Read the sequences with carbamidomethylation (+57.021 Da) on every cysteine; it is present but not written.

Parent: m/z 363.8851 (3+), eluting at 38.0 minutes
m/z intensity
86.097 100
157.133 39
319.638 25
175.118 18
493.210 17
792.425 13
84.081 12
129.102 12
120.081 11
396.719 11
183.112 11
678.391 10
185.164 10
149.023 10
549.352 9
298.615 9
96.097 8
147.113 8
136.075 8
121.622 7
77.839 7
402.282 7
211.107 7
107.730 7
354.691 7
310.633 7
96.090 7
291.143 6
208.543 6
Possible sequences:
* ALLNEFVKR (99%)
Modified residues: none
Calculated mass: 1088.6342 Da
Error: -0.7 ppm
Explained intensity: 57%
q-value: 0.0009
Neutral mass: 1088.633 Da
Peak identities: 84.08 imm K-NH3, 86.10 imm L/I, 120.08 imm F, 157.13 a2, 175.12 y1, 396.72 y6++, 402.28 y3, 549.35 y4, 678.39 y5, 792.43 y6

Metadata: The analysed material came from Aspergillus brasiliensis CBS 101740. The sample: strain: CBS 101740; material: conidia; treatment: pulsed light; dose: 1.24 J/cm2. The peptides come from proteins digested with trypsin. The instrument in this experiment was Q Exactive HF.